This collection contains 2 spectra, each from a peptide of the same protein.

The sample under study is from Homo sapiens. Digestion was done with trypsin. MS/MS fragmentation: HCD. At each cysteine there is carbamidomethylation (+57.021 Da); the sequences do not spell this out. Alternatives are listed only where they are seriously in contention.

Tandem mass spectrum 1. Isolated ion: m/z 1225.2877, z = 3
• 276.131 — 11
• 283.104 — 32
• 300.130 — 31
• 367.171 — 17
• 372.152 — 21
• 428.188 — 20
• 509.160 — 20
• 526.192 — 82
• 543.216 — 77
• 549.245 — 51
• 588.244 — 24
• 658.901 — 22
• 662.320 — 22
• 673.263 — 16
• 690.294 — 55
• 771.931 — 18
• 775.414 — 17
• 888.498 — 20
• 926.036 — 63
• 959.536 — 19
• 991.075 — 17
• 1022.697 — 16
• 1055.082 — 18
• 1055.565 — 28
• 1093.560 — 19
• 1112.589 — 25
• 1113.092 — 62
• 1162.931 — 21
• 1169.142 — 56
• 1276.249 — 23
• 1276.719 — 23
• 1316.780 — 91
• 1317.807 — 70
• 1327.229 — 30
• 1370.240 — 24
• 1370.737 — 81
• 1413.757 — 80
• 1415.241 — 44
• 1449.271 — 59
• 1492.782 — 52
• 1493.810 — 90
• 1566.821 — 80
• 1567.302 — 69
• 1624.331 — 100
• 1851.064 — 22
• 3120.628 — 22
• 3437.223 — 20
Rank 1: (carb)-QQQDFSASSTTILDEEPIVNRGLAAALLLCQNK - near certain
Annotated peaks: [(283.104, "b(2)-NH3"), (300.130, "b(2)"), (372.152, "int(QQD)"), (428.188, "b(3)"), (526.192, "b(4)-NH3"), (543.216, "b(4)"), (549.245, "y(4)"), (673.263, "b(5)-NH3"), (775.414, "y(6)"), (888.498, "y(7)"), (926.036, "y(17)++"), (959.536, "y(8)"), (1055.082, "y(19)++"), (1112.589, "y(20)++"), (1113.092, "y(20)++ iso1"), (1169.142, "y(21)++"), (1370.240, "y(25)++"), (1413.757, "y(26)++"), (1449.271, "y(27)++"), (1492.782, "y(28)++"), (1851.064, "y(17)")]

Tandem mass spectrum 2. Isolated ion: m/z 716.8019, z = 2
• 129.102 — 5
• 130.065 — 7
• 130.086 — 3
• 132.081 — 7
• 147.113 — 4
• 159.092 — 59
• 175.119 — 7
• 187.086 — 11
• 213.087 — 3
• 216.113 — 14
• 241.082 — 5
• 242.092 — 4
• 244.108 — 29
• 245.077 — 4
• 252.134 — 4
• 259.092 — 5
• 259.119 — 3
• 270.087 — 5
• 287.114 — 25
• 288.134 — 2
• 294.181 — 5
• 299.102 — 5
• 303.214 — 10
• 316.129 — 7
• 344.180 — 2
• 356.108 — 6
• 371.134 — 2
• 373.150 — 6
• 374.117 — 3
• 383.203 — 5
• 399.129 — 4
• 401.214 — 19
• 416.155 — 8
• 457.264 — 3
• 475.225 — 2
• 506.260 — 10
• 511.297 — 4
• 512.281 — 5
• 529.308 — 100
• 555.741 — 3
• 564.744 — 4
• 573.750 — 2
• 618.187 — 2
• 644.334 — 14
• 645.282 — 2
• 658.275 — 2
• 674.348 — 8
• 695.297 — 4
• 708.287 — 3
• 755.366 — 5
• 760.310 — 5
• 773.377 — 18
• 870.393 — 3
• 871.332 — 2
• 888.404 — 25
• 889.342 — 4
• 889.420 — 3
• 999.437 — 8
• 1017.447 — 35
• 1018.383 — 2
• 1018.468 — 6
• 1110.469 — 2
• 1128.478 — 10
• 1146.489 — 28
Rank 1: (carb)-GWEEDEDPERK - near certain
Annotated peaks: [(129.102, "y(1)-H2O"), (130.086, "y(1)-NH3"), (147.113, "y(1)"), (159.092, "immonium W"), (213.087, "int(DP)"), (241.082, "int(EE-H2O)"), (245.077, "int(ED)"), (259.092, "int(EE)"), (259.119, "a(2)"), (287.114, "b(2)"), (288.134, "int(WE-CO)"), (303.214, "y(2)"), (316.129, "int(WE)"), (356.108, "int(EED-H2O)"), (374.117, "int(EED)"), (383.203, "int(PER)"), (416.155, "b(3)"), (511.297, "y(4)-H2O"), (512.281, "y(4)-NH3"), (529.308, "y(4)"), (564.744, "y(9)-H2O++"), (573.750, "y(9)++"), (644.334, "y(5)"), (658.275, "y(10)-NH3++"), (708.287, "p-NH3++"), (755.366, "y(6)-H2O"), (773.377, "y(6)"), (870.393, "y(7)-H2O"), (888.404, "y(7)"), (999.437, "y(8)-H2O"), (1017.447, "y(8)"), (1128.478, "y(9)-H2O"), (1146.489, "y(9)")]

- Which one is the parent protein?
  U4/U6.U5 tri-snRNP-associated protein 1 (SART1, O43290).

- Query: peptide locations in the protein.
  GWEEDEDPERK (538-548), QQQDFSASSTTILDEEPIVNRGLAAALLLCQNK (616-648).

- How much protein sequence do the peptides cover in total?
  Residue count: 44 covered of 800 total (6%).